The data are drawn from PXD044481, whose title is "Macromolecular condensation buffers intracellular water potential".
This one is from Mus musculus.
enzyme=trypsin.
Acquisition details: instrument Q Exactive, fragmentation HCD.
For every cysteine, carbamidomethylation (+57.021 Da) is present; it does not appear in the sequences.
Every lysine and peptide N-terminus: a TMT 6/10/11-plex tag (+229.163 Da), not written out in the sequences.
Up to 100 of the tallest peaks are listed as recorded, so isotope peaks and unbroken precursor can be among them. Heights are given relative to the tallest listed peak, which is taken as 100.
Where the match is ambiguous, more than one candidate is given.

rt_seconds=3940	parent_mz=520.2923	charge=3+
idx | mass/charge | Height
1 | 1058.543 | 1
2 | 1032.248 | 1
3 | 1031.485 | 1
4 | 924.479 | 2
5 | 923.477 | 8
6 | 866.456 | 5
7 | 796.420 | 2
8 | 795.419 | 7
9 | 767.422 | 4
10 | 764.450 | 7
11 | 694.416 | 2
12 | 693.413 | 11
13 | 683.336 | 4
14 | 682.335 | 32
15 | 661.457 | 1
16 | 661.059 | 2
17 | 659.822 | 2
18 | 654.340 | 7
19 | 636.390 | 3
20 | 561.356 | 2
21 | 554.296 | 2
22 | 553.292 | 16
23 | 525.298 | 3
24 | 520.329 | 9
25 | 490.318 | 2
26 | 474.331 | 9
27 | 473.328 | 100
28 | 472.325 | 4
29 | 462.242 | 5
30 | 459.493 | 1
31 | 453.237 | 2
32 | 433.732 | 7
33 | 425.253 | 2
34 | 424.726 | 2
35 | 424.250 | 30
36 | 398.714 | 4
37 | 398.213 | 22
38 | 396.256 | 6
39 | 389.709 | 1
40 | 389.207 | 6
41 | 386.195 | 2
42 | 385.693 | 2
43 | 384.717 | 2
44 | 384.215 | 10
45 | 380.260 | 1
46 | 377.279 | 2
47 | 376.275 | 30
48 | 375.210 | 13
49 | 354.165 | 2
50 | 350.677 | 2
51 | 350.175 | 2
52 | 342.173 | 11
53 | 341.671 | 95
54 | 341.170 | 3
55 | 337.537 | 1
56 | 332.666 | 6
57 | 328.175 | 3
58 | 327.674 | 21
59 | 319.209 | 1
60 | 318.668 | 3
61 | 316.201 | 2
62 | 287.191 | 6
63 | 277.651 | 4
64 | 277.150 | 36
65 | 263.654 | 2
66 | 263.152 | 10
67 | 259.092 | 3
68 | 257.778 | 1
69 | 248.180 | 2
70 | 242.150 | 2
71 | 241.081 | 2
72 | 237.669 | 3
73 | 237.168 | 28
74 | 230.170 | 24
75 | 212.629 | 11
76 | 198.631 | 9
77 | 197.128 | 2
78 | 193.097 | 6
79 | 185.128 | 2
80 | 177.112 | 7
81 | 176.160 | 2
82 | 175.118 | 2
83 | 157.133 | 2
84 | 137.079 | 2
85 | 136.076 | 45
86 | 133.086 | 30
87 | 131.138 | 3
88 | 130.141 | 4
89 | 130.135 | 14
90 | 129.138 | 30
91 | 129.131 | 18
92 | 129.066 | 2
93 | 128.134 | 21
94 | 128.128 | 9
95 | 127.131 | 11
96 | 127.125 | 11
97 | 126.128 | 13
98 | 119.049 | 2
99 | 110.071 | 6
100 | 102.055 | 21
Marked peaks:
ion	m/z
y1	376.28
y2	473.33
y2++	237.17
y3	636.39
y4	693.41
y5	764.45
b1	287.19
b2	424.25
b2++	212.63
b3	553.29
b3++	277.15
b4	682.34
b4++	341.67
b5	795.42
b5++	398.21
b6	866.46
b6++	433.73
b7	923.48
b7++	462.24
b4-H2O++	332.67
b5-H2O++	389.21
b6-H2O++	424.73
b7-H2O++	453.24
a2	396.26
a3	525.30
a4	654.34
a5	767.42
internal AG	129.07
internal LA-CO	157.13
internal LA	185.13
internal EE-H2O	241.08
internal LAG	242.15
internal EE	259.09
imm E	102.06
imm H	110.07
imm Y	136.08
tag ion	230.17
reporter	126.13
reporter	127.13
reporter	127.13
reporter	128.13
reporter	128.13
reporter	129.13
reporter	129.14
reporter	130.14
reporter	130.14
reporter	131.14
imm Y iso1	137.08
y2++ iso1	237.67
b3++ iso1	277.65
b4++ iso1	342.17
y1 iso1	377.28
b5-H2O++ iso1	389.71
b5++ iso1	398.71
b2 iso1	425.25
y2 iso1	474.33
b3 iso1	554.30
b4 iso1	683.34
y4 iso1	694.42
b5 iso1	796.42
b7 iso1	924.48
Best match: GHEELAGYPK [0.99]
Mods: only the fixed ones | Formula: C65[13C]8H113N15[15N]2O20 | Calculated monoisotopic mass: 1557.8557 Da | Precursor error: -0.4 ppm | Intensity explained: 82% | Taxon: Mus musculus | Neutral mass: 1557.855 Da | Residues whose order the peaks leave open: none